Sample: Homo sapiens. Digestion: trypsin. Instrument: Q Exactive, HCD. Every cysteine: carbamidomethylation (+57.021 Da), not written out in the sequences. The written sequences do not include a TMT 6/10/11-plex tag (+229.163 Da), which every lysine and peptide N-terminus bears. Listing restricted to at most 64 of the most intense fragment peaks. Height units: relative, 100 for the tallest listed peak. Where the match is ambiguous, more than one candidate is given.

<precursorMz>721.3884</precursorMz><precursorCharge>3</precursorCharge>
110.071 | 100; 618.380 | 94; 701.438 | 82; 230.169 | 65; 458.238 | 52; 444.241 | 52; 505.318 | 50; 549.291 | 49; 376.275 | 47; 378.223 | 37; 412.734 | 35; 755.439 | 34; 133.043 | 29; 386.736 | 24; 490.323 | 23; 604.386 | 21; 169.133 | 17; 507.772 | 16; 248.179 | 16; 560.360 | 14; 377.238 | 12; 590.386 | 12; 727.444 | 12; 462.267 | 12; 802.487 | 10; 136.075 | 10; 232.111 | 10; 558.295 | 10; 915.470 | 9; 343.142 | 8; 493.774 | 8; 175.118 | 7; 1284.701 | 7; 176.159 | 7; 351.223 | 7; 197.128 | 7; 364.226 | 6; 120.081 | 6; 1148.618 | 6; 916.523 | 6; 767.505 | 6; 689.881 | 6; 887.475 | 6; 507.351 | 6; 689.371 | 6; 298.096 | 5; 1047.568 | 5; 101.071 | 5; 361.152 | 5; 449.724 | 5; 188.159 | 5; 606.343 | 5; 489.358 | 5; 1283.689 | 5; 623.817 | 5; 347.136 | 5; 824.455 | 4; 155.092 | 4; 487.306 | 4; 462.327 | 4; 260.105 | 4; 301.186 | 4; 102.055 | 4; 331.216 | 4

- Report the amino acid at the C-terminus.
  K (lysine).

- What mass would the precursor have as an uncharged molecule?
  That works out to 2161.143 Da: (m/z − 1.00728) × 3.

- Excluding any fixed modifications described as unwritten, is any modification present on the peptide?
  No modifications to list.

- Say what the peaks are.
  - 110.07: imm(H)
- 618.38: b3
- 701.44: y4
- 230.17: intact tag
- 458.24: b5^2+
- 505.32: y2
- 549.29: b7-H2O^2+
- 376.28: y1
- 378.22: b4^2+
- 755.44: b4
- 133.04: imm(C(cam))
- 490.32: b2
- 604.39: y3
- 169.13: PV-CO internal
- 507.77: b6^2+
- 377.24: b1
- 590.39: a3
- 727.44: a4
- 802.49: y5
- 232.11: CV-CO internal
- 558.30: b7^2+
- 915.47: b5
- 343.14: CVT-H2O internal
- 351.22: y4^2+
- 197.13: PV internal
- 120.08: imm(F)
- 1148.62: y8
- 916.52: y6
- 887.48: a5
- 298.10: HC internal
- 1047.57: y7
- 101.07: imm(Q)
- 361.15: CVT internal
- 449.72: b5-NH3^2+
- 623.82: b8^2+
- 347.14: TMN internal
- 487.31: y2-H2O
- 462.33: a2
- 260.11: CV internal
- 102.06: imm(E)

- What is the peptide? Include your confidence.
  FLQHCVTMNTPVEK (confident)

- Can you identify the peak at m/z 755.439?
  Ion: b4. m/z: 755.439. Corresponds to the first 4 residues (FLQH), charge 1+.

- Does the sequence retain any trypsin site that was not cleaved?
  None were missed.

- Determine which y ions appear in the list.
  y1, y2, y3, y4, y5, y6, y7 and y8.